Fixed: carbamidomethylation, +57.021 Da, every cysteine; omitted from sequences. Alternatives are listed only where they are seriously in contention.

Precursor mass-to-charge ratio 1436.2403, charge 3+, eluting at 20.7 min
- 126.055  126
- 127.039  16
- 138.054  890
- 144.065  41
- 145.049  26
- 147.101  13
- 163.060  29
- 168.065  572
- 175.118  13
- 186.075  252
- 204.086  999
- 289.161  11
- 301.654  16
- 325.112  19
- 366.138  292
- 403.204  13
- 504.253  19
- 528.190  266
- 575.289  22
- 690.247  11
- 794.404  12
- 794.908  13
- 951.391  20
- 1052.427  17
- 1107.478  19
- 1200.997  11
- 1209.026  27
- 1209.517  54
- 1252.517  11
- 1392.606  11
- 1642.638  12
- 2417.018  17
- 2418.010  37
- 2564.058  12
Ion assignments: 204.086 = ox HexNAc | 138.054 = ox HexNAc fragment | 168.065 = ox HexNAc-2H2O | 366.138 = ox HexHexNAc | 528.190 = ox Hex2HexNAc | 186.075 = ox HexNAc-H2O | 144.065 = ox HexNAc fragment | 2418.010 = Y1 isotope | 575.289 = y5 | 951.391 = y8 | 1107.478 = Y0^2+ | 504.253 = y4 | 2417.018 = Y1 | 403.204 = y3 | 175.118 = y1 | 1642.638 = y14 | 1252.517 = y11 | 289.161 = y2
Peptide call: LNSSGICETAETSCEATNNR with an N-glycan of about 2093 Da, composition not settled
Posterior probability: 90%
Close rivals: nothing close

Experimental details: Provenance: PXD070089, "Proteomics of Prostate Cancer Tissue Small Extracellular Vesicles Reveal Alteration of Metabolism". Sample source (organism): Mus musculus. Conditions of this sample: material: prostate tissue small extracellular vesicles; extract: ultracentrifugation with iodixanol density cushion. Peptides were generated by digestion with trypsin. The mass spectrometer used was Q Exactive HF, with HCD as the fragmentation method.